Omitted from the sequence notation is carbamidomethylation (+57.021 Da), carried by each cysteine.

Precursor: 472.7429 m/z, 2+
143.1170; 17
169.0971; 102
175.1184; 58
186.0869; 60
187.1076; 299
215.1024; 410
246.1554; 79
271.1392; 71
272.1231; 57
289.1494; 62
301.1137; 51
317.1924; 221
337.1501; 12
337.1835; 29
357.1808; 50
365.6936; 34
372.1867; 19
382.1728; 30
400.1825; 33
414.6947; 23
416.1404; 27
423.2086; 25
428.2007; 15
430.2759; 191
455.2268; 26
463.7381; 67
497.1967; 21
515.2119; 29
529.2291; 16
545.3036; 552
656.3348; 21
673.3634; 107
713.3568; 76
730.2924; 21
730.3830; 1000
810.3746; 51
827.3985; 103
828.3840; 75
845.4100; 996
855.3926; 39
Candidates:
#1 VDGQDLAAR | 99%
Chemical formula: C38H65N13O15; Calculated monoisotopic mass: 943.4723 Da; Precursor mass error: -1.1 ppm; Share of listed intensity explained: 92%; Bonds covered: 8 of 8; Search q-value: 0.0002; Organism: Schizosaccharomyces pombe
Peak labels:
175.1184,y(1)+
246.1554,y(2)+
317.1924,y(3)+
430.2759,y(4)+
545.3036,y(5)+
673.3634,y(6)+
337.1835,y(6)++
730.3830,y(7)+
365.6936,y(7)++
845.4100,y(8)+
423.2086,y(8)++
215.1024,b(2)+
272.1231,b(3)+
400.1825,b(4)+
515.2119,b(5)+
656.3348,y(6)-NH3+
713.3568,y(7)-NH3+
357.1808,y(7)-NH3++
827.3985,y(8)-H2O+
828.3840,y(8)-NH3+
414.6947,y(8)-NH3++
382.1728,b(4)-H2O+
497.1967,b(5)-H2O+
187.1076,a(2)+
372.1867,a(4)+
463.7381,precursor-H2O++
186.0869,int GQ
301.1137,int DGQ
416.1404,int DGQD

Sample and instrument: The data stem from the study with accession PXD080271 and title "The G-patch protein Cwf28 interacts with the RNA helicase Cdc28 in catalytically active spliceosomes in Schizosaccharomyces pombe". Sample from Schizosaccharomyces pombe. Sample conditions: strain: h- cwf28-TAP::KanMX4; genotype: Cwf28 C-terminally TAP-tagged; material: tandem affinity purification eluate from cells; treatment: bait: Cwf28-TAP; medium: YE + 5S, 32 °C; extract: tandem affinity purification, tryptic digest. Peptides were produced with trypsin as the protease. Instrument: LTQ Orbitrap Elite, HCD.